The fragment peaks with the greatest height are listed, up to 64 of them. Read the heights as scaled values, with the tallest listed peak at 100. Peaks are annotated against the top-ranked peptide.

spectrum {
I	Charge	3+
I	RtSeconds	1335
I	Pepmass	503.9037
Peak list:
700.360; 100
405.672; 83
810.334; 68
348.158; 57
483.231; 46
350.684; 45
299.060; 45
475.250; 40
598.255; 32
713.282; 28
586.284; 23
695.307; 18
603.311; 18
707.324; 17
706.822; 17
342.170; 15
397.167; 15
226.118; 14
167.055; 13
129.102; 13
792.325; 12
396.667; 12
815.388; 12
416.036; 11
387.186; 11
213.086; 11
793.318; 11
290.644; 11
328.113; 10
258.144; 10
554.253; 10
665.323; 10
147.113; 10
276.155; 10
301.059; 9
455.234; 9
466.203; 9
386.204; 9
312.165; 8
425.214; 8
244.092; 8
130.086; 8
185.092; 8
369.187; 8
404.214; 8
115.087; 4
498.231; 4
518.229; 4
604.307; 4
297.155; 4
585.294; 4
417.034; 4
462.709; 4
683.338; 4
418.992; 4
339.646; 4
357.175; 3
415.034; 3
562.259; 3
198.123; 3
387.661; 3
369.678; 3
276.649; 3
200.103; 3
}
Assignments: y1+ +K at 147.113 | y2+ +E at 276.155 | y3+ +Q at 404.214 | y4+ +A at 475.250 | y5+ +Q at 603.311 | y6+ +P at 700.360 | y6++ at 350.684 | y7+ +D at 815.388 | y12++ at 706.822 | b2+ +PD at 213.086 | b3+ +R at 369.187 | b4+ +N at 483.231 | b5++ +P at 290.644 | b6+ +D at 695.307 | b6++ at 348.158 | b7+ +D at 810.334 | b7++ at 405.672 | b9++ +PQ at 518.229 | y1-H2O+ at 129.102 | y1-NH3+ at 130.086 | y2-H2O+ at 258.144 | y3-H2O+ at 386.204 | y3-NH3+ at 387.186 | y5-H2O+ at 585.294 | y5-NH3+ at 586.284 | y6-NH3+ at 683.338 | y6-NH3++ at 342.170 | b4-NH3+ at 466.203 | b6-NH3++ at 339.646 | b7-H2O+ at 792.325 | b7-H2O++ at 396.667 | a2+ at 185.092 | a4+ at 455.234 | precursor-NH3+++ at 498.231 | int. PQ-CO at 198.123 | int. QA at 200.103 | int. PQ at 226.118 | int. PQA at 297.155 | int. PDD at 328.113 | int. PQAQ at 425.214 | int. PQAQE at 554.253 | y12++ iso1 at 707.324
Candidate: PDRNPDDPQAQEK (99%)
Mods: none; Chemical formula: C61H96N20O25; Calculated mass: 1508.6855 Da; Precursor error: +2.5 ppm; Explained intensity: 77%

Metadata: The sample was obtained from Homo sapiens. The experiment used HCD for fragmentation.